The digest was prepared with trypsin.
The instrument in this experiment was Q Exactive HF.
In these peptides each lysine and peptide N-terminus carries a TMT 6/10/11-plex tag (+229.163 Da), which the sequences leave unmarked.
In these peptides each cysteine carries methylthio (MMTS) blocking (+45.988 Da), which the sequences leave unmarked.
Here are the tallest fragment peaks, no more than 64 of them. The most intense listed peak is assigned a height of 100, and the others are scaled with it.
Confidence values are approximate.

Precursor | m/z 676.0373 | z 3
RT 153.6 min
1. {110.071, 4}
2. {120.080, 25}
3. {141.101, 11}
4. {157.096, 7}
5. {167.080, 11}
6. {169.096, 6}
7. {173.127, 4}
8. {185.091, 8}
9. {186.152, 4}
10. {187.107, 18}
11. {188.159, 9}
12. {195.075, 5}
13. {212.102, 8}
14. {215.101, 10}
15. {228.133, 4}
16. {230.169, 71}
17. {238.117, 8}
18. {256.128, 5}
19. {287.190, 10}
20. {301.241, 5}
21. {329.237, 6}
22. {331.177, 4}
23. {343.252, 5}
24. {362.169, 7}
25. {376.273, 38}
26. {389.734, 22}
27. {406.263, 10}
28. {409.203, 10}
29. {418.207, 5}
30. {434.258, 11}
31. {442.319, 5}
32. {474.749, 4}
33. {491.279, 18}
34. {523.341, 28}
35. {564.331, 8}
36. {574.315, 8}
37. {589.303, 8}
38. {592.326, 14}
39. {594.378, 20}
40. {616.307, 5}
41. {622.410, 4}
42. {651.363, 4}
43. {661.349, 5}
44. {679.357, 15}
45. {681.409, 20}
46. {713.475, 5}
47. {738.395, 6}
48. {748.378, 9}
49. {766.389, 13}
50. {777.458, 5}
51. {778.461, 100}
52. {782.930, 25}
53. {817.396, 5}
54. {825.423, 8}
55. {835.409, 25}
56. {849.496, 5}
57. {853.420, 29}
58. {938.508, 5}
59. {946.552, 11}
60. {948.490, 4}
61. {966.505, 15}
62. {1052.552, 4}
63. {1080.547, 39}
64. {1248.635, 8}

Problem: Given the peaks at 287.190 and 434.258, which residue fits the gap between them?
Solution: The gap is 147.068, which matches phenylalanine (F), residue mass 147.068.

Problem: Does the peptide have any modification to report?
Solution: No.

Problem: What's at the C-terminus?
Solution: K, lysine.

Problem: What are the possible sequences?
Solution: GFGTSSSLNPAPSAFK
How sure: 0.99

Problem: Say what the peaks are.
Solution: 120.080 = imm F | 141.101 = int. PA-CO | 157.096 = int. PS-CO | 167.080 = int. PS-H2O | 169.096 = int. PA | 185.091 = int. PS | 212.102 = int. NP | 228.133 = int. LN | 230.169 = whole tag | 238.117 = int. APS-H2O | 256.128 = int. APS | 287.190 = b1 | 376.273 = y1 | 389.734 = y5++ | 406.263 = a2 | 434.258 = b2 | 491.279 = b3 | 523.341 = y2 | 564.331 = a4 | 574.315 = b4-H2O | 592.326 = b4 | 594.378 = y3 | 651.363 = a5 | 661.349 = b5-H2O | 679.357 = b5 | 681.409 = y4 | 738.395 = a6 | 748.378 = b6-H2O | 766.389 = b6 | 778.461 = y5 | 825.423 = a7 | 835.409 = b7-H2O | 849.496 = y6 | 853.420 = b7 | 938.508 = a8 | 946.552 = y7 | 948.490 = b8-H2O | 966.505 = b8 | 1052.552 = a9 | 1080.547 = b9 | 1248.635 = b11

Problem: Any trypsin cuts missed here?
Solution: Missed sites: 0.

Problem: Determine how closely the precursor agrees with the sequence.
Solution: The calculated m/z equals 676.0385; accordingly, the error equals -1.8 ppm.

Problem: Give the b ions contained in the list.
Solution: b1, b2, b3, b4, b5, b6, b7, b8, b9 and b11.